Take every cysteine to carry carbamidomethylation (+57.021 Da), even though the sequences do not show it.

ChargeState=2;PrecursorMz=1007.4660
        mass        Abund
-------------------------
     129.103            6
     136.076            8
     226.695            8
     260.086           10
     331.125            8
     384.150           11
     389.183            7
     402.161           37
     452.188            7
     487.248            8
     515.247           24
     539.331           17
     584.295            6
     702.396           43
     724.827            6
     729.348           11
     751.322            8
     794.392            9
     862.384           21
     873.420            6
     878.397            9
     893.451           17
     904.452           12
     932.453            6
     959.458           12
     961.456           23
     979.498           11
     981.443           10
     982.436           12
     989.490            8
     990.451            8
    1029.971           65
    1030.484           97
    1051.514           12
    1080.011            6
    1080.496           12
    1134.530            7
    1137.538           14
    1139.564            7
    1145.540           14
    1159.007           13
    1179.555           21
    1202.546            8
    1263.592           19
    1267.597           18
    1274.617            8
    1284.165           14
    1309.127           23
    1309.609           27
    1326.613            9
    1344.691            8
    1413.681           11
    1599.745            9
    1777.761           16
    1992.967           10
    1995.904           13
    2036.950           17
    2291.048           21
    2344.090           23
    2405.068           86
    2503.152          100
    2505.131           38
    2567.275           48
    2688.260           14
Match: GLEDWSFFAVYDGHAGSR (prob. 0.85); anything else (prob. 0.15)
Elemental formula: C92H124N24O28
Precursor mass error: +7.8 ppm
Explained intensity: 13%
Bond coverage: 8 of 17
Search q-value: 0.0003
Species: Homo sapiens
Precursor neutral mass: 2012.917 Da
Residues the ladder does not order: G1-D4, Y11-D12, G13-R18
Peak labels: imm. Y = 136.076; y6 = 584.295; y8 = 862.384; y9 = 961.456; b8 = 982.436; b10-H2O = 1134.530; y11 = 1179.555; y12-NH3 = 1309.609; y12 = 1326.613; y13 = 1413.681; y14 = 1599.745

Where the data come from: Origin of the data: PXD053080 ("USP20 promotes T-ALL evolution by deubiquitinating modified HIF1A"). The sample material stems from Homo sapiens. Conditions of this sample: material: cell lysate immunoprecipitate; genotype: USP20-Flag overexpression; treatment: anti-Flag (USP20-Flag) pull-down. Peptides were generated by digestion with trypsin. The measurements were made on Orbitrap Exploris 480. The software merged each recognised isotope cluster into one peak at charge 1.